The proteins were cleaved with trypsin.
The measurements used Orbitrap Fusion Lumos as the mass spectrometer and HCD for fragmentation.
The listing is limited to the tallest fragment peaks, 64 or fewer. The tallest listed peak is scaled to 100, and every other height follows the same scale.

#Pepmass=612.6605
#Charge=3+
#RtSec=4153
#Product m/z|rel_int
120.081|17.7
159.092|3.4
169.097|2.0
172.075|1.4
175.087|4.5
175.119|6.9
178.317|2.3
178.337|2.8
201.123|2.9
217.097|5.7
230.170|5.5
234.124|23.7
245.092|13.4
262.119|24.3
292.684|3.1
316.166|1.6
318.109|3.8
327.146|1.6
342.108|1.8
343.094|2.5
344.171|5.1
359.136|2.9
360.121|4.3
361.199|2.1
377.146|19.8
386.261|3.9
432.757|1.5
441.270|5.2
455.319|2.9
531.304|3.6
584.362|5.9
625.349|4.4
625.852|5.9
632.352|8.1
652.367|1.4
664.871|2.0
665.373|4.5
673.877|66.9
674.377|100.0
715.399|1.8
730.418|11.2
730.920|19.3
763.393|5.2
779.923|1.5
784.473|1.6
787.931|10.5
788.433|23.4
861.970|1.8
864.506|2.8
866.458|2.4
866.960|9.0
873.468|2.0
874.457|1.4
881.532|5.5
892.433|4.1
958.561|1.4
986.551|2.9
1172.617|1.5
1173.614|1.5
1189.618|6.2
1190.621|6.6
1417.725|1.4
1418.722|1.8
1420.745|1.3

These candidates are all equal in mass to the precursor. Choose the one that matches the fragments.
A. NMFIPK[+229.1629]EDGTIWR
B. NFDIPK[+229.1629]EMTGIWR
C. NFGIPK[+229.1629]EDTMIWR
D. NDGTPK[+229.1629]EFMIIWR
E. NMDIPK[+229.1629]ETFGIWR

Candidate B. Matched b and y ions by option: 3 for A, 12 for B, 4 for C, 2 for D and 3 for E.

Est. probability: 0.99
Matched peaks:
| m/z | ion |
|---|---|
| 120.081 | imm F |
| 159.092 | imm W |
| 175.119 | y1 |
| 230.170 | whole tag |
| 234.124 | a2 |
| 245.092 | b2-17 |
| 262.119 | b2 |
| 344.171 | y2-17 |
| 359.136 | b3-18 |
| 360.121 | b3-17 |
| 361.199 | y2 |
| 377.146 | b3 |
| 455.319 | int. PK[+229.1629] |
| 531.304 | y4 |
| 584.362 | int. PK[+229.1629]E |
| 625.349 | y8(2+) |
| 625.852 | y8(2+)+i |
| 632.352 | y5 |
| 664.871 | y9-18(2+) |
| 673.877 | y9(2+) |
| 674.377 | y9(2+)+i |
| 715.399 | int. PK[+229.1629]EM |
| 730.418 | y10(2+) |
| 730.920 | y10(2+)+i |
| 763.393 | y6 |
| 787.931 | y11(2+) |
| 873.468 | int. PK[+229.1629]EMTG |
| 892.433 | y7 |